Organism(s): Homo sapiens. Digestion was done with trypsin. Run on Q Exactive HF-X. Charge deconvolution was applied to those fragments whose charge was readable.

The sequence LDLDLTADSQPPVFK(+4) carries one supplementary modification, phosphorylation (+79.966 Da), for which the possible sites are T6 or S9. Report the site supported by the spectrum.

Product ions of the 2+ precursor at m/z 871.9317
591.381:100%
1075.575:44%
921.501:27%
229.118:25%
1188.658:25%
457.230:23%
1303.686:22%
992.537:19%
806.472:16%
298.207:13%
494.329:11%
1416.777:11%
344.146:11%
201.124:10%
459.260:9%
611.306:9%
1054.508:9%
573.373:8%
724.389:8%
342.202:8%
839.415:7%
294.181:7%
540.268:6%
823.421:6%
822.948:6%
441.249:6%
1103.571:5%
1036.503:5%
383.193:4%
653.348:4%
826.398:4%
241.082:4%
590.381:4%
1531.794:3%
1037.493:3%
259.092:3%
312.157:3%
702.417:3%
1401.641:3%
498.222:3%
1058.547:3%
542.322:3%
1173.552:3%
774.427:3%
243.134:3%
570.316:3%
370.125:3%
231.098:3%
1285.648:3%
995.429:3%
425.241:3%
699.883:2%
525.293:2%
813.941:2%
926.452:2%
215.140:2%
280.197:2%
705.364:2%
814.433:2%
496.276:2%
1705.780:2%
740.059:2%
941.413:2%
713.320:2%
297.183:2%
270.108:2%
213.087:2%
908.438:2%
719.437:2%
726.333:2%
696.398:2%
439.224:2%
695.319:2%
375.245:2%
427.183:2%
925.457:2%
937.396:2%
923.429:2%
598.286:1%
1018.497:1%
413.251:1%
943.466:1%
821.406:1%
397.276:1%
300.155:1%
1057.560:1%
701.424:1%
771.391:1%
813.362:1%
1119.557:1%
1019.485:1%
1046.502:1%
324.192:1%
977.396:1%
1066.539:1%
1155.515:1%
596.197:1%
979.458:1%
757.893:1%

The residue carrying it is T6: LDLDLT(ph)ADSQPPVFK(+4). For y7 at 806.472, y8 at 921.501 and y9 at 992.537, T6 gives a match and placement on S9 gives none.

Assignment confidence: confident, 99%
Ion assignments: {"a2": 201.12, "b2": 229.12, "y2-H2O": 280.20, "internal PPV": 294.18, "y2": 298.21, "b3-H2O": 324.19, "b3": 342.20, "internal DLD": 344.15, "y3": 397.28, "b4-H2O": 439.22, "internal PPVF": 441.25, "b4": 457.23, "y4": 494.33, "a5": 542.32, "b5": 570.32, "y5": 591.38, "b6-H3PO4": 653.35, "y6-NH3": 702.42, "y6": 719.44, "b7-H3PO4": 724.39, "y7": 806.47, "p-H3PO4++": 822.95, "b8-H3PO4": 839.42, "y8": 921.50, "b9-H3PO4": 926.45, "b8": 937.40, "y9": 992.54, "b10-H3PO4": 1054.51, "y10-H3PO4": 1075.58, "y10": 1173.55, "y11-H3PO4": 1188.66, "y12-H3PO4": 1303.69, "y13-H3PO4": 1416.78, "y14-H3PO4": 1531.79}